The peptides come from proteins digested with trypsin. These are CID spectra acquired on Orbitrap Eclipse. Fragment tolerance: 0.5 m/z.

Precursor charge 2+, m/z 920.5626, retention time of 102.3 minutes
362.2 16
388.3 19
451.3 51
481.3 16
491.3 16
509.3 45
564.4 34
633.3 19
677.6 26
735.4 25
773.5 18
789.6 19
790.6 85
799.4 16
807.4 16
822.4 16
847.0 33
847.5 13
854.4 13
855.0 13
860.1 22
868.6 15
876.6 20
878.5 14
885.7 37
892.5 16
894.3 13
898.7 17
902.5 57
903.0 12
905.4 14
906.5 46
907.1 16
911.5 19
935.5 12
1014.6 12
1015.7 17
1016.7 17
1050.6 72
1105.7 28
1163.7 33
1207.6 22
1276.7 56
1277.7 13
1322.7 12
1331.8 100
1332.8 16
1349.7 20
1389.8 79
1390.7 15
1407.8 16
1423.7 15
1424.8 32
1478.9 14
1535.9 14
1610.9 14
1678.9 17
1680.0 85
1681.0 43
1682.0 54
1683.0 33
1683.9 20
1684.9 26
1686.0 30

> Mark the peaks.
y1 = 451.3 | y2 = 564.4 | y3 = 677.6 | y4 = 790.6 | y7 = 1105.7 | y9 = 1331.8 | y10 = 1478.9 | b1 = 362.2 | b2 = 509.3 | b4 = 735.4 | b5 = 822.4 | b6 = 935.5 | b7 = 1050.6 | b8 = 1163.7 | b9 = 1276.7 | b10 = 1389.8 | b2-H2O = 491.3 | a2 = 481.3 | precursor-H2O 2+ = 911.5 | b9 13C = 1277.7 | y9 13C = 1332.8 | b10 13C = 1390.7

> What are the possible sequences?
[TMTpro]-GFPESLDLLLK[TMTpro] 0.90

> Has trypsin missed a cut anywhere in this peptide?
Count: 0.

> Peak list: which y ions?
y1, y2, y3, y4, y7, y9 and y10.

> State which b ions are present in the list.
b1, b2, b4, b5, b6, b7, b8, b9 and b10.

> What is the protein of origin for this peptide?
Putative alkanal monooxygenase (Luciferase) (KY5_5507c, A0A291QGF1), residues 127 to 137.